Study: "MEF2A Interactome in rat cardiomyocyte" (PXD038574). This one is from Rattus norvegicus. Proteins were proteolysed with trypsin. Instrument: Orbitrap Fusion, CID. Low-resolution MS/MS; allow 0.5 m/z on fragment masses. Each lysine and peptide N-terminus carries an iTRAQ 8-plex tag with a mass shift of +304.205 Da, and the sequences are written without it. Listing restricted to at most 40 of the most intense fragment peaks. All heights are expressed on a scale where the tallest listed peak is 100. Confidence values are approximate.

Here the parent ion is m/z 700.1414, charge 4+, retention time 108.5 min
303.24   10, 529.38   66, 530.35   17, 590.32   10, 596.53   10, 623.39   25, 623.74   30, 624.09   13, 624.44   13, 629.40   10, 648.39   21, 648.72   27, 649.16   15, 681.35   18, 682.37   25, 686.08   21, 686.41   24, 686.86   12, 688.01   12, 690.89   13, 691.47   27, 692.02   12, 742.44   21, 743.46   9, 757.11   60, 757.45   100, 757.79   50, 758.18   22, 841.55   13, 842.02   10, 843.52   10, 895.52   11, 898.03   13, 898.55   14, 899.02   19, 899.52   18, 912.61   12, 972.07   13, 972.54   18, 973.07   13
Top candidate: ESLSGQAATRPLVATVGLNVPASVR
Conf.: 0.90
Modifications: only the fixed ones | Mass error: -14.3 ppm | Taxon: Rattus norvegicus | Measured neutral mass: 2796.536 Da | Residues whose order the peaks leave open: E1-A14, T15-V16, N19-V20, P21-R25
Fragment assignments: y5 at 529.38 | y7 at 742.44 | y9 at 912.61 | b14^2 at 843.52 | b17^2 at 972.54 | y9-NH3 at 895.52 | y5 13C at 530.35 | y7 13C at 743.46